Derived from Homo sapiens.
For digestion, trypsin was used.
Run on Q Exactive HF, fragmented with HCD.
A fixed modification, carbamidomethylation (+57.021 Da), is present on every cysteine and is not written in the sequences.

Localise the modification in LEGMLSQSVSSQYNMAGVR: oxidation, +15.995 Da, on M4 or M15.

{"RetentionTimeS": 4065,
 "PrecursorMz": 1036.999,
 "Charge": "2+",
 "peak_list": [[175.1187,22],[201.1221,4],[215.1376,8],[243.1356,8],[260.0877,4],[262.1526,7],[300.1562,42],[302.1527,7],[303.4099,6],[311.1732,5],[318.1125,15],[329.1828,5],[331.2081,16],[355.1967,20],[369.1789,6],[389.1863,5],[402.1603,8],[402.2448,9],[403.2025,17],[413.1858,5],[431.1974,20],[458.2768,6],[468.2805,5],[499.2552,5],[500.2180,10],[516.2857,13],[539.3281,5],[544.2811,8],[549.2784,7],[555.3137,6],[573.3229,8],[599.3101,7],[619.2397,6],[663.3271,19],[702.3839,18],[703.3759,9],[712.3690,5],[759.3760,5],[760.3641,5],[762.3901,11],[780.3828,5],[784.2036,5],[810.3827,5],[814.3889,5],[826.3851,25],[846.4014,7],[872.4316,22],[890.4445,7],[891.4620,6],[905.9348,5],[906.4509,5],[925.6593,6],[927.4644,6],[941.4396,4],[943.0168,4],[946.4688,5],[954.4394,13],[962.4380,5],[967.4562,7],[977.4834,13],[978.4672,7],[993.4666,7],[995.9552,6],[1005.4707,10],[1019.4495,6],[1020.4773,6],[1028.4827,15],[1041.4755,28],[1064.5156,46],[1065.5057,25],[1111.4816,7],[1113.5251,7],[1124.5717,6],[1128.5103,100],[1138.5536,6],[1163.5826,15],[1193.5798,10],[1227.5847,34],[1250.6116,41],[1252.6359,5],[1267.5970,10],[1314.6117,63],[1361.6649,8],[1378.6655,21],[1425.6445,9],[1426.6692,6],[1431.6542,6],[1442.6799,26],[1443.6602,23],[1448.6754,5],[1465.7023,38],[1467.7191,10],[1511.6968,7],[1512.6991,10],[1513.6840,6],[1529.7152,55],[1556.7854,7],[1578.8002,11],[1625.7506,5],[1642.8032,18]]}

The peptide is LEGMLSQSVSSQYNM(+15.99)AGVR; the site is M15. M15 fits y10+ at 1128.5103, y12+ at 1314.6117 and y14+ at 1529.7152; the alternative, M4, fails to.

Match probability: 0.99
Marked peaks:
y10+ 1128.5103
y12+ 1314.6117
y14+ 1529.7152
y10-CH4SO+ 1064.5156
b3+ 300.1562
y12-CH4SO+ 1250.6116
y14-CH4SO+ 1465.7023
y11+ 1227.5847
y9+ 1041.4755
y13+ 1442.6799
y7+ 826.3851
y1+ 175.1187
y13-CH4SO+ 1378.6655
b4+ 431.1974
y6+ 663.3271
y15+ 1642.8032
a4+ 403.2025
y3+ 331.2081
int. EGM 318.1125
precursor-NH3++ 1028.4827
y11-CH4SO+ 1163.5826
y8+ 954.4394
y9-CH4SO+ 977.4834
a5+ 516.2857
y7-CH4SO+ 762.3901
y14-NH3+ 1512.6991
y4+ 402.2448
y13-NH3+ 1425.6445
b2+ 243.1356
a2+ 215.1376
b5+ 544.2811
int. GML 302.1527
y5+ 549.2784
b8+ 846.4014
y10-NH3+ 1111.4816
y14-H2O+ 1511.6968
y8-CH4SO+ 890.4445
b9-H2O+ 927.4644
int. LSQ 329.1828
b4-H2O+ 413.1858
y15-NH3+ 1625.7506
b7+ 759.3760
int. LSQ-H2O 311.1732
int. GMLS 389.1863
int. LS 201.1221